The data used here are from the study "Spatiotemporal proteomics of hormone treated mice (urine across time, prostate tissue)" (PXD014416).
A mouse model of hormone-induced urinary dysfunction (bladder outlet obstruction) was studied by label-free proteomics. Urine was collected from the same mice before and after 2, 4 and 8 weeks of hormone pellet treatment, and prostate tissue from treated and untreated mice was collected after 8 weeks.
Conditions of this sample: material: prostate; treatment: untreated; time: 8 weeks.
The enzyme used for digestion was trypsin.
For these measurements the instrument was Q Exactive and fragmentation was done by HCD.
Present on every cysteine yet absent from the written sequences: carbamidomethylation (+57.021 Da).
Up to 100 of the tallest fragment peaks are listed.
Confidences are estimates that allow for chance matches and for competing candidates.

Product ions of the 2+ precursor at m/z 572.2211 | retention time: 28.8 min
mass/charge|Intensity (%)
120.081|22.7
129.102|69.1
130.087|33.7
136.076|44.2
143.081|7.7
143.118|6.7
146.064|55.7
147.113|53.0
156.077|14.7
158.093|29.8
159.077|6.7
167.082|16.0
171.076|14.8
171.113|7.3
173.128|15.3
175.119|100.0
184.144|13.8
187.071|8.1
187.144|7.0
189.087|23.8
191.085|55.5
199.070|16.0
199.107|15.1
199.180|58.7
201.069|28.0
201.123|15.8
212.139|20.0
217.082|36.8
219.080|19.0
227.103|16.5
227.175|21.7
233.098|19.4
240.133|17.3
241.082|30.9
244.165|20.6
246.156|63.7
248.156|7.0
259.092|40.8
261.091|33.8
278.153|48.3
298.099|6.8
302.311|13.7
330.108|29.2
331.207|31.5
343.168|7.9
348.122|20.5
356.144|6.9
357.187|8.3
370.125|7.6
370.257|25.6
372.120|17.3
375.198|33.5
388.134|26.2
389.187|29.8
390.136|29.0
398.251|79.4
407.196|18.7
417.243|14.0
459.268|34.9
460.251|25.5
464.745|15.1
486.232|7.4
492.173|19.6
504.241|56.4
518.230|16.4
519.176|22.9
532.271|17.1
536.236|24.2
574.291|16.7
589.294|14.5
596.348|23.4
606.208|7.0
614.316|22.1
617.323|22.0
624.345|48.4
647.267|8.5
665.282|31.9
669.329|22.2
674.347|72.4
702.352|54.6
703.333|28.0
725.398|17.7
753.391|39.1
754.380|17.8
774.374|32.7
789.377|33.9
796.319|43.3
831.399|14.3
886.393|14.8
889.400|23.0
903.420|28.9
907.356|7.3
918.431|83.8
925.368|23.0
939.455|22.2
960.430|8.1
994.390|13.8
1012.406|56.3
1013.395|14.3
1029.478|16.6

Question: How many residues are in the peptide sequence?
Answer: It has 9 residues.

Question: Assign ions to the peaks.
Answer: {"147.11": "y1", "278.15": "y2", "407.20": "y3", "536.24": "y4", "665.28": "y5", "796.32": "y6", "925.37": "y7", "1012.41": "y8", "219.08": "b2", "348.12": "b3", "129.10": "y1-H2O", "130.09": "y1-NH3", "389.19": "y3-H2O", "518.23": "y4-H2O", "647.27": "y5-H2O", "907.36": "y7-H2O", "994.39": "y8-H2O", "201.07": "b2-H2O", "330.11": "b3-H2O", "191.09": "a2", "370.13": "internal-EEE-H2O", "372.12": "internal-EME-H2O", "388.13": "internal-EEE", "390.14": "internal-EME", "519.18": "internal-EMEE"}

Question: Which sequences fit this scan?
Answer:
- MSEMEEEMK 99%